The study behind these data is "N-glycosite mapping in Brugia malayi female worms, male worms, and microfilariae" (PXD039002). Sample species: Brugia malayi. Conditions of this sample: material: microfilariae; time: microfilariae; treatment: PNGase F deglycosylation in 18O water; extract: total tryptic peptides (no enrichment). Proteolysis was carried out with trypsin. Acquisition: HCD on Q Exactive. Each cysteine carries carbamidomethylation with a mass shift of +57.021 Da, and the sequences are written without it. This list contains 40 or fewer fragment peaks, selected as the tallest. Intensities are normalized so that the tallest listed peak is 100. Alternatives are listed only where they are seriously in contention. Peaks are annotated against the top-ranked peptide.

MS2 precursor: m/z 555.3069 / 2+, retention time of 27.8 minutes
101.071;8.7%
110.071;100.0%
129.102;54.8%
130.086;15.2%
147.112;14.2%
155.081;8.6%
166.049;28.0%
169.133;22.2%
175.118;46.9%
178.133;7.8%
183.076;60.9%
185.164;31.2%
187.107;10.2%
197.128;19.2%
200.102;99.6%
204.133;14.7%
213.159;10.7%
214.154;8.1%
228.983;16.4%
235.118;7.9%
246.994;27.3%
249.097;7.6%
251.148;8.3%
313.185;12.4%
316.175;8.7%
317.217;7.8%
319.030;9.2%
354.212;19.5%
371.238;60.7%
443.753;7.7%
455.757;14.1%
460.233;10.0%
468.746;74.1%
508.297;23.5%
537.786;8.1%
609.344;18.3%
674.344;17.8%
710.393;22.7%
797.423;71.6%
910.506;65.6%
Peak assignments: 175.118 -> y1+, 371.238 -> y3+, 508.297 -> y4+, 609.344 -> y5+, 710.393 -> y6+, 797.423 -> y7+, 910.506 -> y8+, 455.757 -> y8++, 200.102 -> b2+, 313.185 -> b3+, 354.212 -> y3-NH3+, 183.076 -> b2-NH3+, 169.133 -> internal-PV-CO, 197.128 -> internal-PV, 235.118 -> internal-HP, 101.071 -> imm Q, 110.071 -> imm H
Candidates, best first:
1) AQLSTTHPVR (99%)
Mods: none
Elemental formula: C47H80N16O15
Error: +0.3 ppm
Backbone bonds with an ion: 7 of 9
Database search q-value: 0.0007
Observed mass: 1108.599 Da